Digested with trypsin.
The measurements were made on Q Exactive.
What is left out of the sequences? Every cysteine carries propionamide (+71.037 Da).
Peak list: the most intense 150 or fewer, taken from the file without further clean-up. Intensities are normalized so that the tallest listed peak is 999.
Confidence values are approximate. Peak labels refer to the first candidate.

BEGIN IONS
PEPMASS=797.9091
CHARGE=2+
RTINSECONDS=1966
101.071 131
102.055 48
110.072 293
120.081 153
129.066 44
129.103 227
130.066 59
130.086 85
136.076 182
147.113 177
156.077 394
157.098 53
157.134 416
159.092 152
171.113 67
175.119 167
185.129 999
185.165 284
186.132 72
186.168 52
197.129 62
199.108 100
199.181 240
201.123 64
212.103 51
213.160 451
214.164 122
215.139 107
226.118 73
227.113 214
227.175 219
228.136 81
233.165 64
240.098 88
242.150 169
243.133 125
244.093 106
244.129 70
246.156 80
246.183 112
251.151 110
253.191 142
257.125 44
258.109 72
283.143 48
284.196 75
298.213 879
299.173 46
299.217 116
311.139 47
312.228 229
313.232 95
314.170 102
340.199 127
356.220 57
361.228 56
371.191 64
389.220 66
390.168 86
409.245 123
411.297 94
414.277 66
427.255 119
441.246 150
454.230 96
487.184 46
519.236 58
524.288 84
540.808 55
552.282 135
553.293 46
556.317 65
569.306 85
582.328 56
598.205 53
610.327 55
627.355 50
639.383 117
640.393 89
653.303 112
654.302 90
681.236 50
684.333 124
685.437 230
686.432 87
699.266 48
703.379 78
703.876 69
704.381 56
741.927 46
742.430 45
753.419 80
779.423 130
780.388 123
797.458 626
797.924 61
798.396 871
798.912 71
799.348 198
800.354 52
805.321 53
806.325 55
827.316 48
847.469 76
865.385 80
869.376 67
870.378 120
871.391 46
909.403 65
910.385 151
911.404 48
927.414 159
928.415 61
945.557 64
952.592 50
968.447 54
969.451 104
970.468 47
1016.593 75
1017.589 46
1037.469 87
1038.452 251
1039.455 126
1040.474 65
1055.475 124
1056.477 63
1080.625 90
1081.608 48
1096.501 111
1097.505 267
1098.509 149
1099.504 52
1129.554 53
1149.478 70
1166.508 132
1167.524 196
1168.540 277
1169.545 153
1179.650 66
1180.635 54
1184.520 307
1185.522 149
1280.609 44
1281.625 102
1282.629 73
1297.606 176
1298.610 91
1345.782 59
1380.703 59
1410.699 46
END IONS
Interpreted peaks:
156.08 → y1 +H
227.11 → y2 +A
340.20 → y3 +L
441.25 → y4 +T
569.31 → y5 +Q
684.33 → y6 +D
927.41 → y8 +QD
1055.48 → y9 +Q
1184.52 → y10 +E
1297.61 → y11 +L
1410.70 → y12 +L
185.13 → b2 +AL
298.21 → b3 +L
411.30 → b4 +L
552.28 → y5-NH3
909.40 → y8-H2O
910.39 → y8-NH3
1037.47 → y9-H2O
1038.45 → y9-NH3
519.24 → y9-H2O++
1166.51 → y10-H2O
157.13 → a2
356.22 → internal LLE
371.19 → internal LEQ
101.07 → Q immonium
102.06 → E immonium
110.07 → H immonium
186.13 → b2 13C
299.22 → b3 13C
928.42 → y8 13C
1039.46 → y9-NH3 13C
1056.48 → y9 13C
1185.52 → y10 13C
1298.61 → y11 13C
First choice: ALLLEQQDDQTLAH, 99%
Matched intensity: 34%
Bond coverage: 11 of 13
Order taken from the database: A1-L2, Q7-D8